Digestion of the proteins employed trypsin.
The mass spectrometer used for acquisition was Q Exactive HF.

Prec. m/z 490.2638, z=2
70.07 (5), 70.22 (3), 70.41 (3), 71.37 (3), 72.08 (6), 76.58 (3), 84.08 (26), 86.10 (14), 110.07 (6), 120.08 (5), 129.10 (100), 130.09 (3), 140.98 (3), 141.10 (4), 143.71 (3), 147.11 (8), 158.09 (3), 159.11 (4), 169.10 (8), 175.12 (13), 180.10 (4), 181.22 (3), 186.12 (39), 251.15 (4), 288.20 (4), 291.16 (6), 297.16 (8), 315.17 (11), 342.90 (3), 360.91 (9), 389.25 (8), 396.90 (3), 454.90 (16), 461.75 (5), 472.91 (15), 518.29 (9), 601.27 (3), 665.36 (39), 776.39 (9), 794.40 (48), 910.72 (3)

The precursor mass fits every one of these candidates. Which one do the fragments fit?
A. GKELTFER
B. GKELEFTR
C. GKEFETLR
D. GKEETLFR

Candidate C: GKEFETLR.

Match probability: 0.99
Peaks accounted for:
y1: 175.12
y2: 288.20
y3: 389.25
y4: 518.29
y5: 665.36
y6: 794.40
y7(2+): 461.75
b2: 186.12
b3: 315.17
y1-NH3: 158.09
y6-H2O: 776.39
b2-NH3: 169.10
b3-H2O: 297.16
K-NH3 immonium: 84.08
L/I immonium: 86.10
F immonium: 120.08